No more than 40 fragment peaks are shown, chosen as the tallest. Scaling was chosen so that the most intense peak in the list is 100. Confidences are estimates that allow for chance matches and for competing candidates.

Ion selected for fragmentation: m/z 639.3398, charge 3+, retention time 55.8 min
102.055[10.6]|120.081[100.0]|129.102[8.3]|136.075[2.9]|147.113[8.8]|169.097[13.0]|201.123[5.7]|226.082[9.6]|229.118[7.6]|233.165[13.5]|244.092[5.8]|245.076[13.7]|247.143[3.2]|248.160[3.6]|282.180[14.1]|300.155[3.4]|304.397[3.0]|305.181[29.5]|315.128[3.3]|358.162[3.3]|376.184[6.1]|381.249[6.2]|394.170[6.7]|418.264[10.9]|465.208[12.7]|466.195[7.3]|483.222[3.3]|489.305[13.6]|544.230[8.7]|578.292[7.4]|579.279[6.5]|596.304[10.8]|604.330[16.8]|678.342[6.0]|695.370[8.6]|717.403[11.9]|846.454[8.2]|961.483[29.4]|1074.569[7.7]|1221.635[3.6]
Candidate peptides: {"ENAPAIVFIDEIDAIGTK": "firm, 99%"}
Modifications: none
Calculated mass: 1914.9939 Da
Share of listed intensity explained: 91%
Precursor neutral mass: 1914.998 Da
Peak annotations:
120.081 → F immonium
305.181 → y3
961.483 → y9
604.330 → y6
282.180 → int(PAI)
245.076 → int(DE)
489.305 → y5
169.097 → int(AP)
465.208 → b5-H2O
418.264 → y4
596.304 → b6
102.055 → a1
226.082 → b2-H2O
147.113 → y1
695.370 → b7
129.102 → y1-H2O
846.454 → y8
1074.569 → y10
229.118 → int(ID)
578.292 → b6-H2O
466.195 → b5-NH3
394.170 → b4-H2O
579.279 → b6-NH3
381.249 → int(PAIV)
376.184 → int(FID)
678.342 → b7-NH3
244.092 → b2
201.123 → y4-NH3++
1221.635 → y11
248.160 → y2
300.155 → int(IDA)
358.162 → int(IDE)
315.128 → b3
483.222 → b5
247.143 → int(VF)

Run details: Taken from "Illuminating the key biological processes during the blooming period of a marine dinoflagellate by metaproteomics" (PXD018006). Origin (species): Prorocentrum donghaiense. Experimental condition: material: cells (field phytoplankton); setting: coastal sea, dinoflagellate bloom area; extract: tryptic peptides, high-pH reversed-phase fraction. The digest was prepared with trypsin. The spectra come from Q Exactive HF, and fragmentation was by HCD.